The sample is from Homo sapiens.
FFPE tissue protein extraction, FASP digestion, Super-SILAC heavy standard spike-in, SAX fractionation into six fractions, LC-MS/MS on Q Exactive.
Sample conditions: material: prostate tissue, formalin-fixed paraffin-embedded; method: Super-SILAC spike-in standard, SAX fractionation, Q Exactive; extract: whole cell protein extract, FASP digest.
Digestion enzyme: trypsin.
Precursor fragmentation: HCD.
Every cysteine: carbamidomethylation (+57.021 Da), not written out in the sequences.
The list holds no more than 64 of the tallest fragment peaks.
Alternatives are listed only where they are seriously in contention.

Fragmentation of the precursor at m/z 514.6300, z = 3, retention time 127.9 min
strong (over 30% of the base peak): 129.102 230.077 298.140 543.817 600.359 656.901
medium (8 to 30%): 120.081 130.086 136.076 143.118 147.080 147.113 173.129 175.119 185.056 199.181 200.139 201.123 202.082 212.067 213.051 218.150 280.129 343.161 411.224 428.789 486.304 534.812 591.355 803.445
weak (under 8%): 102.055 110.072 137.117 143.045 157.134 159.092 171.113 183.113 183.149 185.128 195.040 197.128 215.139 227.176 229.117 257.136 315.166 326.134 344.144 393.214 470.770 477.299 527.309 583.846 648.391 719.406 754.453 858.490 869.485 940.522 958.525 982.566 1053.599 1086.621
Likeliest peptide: DNLLDDLQRLKAK
Est. probability: 90%
Runners-up: -
Calculated mass: 1540.8573 Da; Bonds covered: 7 of 12; Taxon: Homo sapiens; Observed mass: 1540.868 Da; Residues the ladder does not order: D1-N2, L7-K11
What each peak is: {"147.113": "y1", "218.150": "y2", "428.789": "y7(2+)", "486.304": "y8(2+)", "1086.621": "y9", "543.817": "y9(2+)", "600.359": "y10(2+)", "656.901": "y11(2+)", "230.077": "b2", "343.161": "b3", "129.102": "y1-H2O", "130.086": "y1-NH3", "200.139": "y2-H2O", "201.123": "y2-NH3", "477.299": "y8-H2O(2+)", "534.812": "y9-H2O(2+)", "591.355": "y10-H2O(2+)", "648.391": "y11-NH3(2+)", "212.067": "b2-H2O", "213.051": "b2-NH3", "326.134": "b3-NH3", "202.082": "a2", "315.166": "a3", "199.181": "int(LL-CO)", "227.176": "int(LL)", "229.117": "int(LD)", "344.144": "int(LDD)"}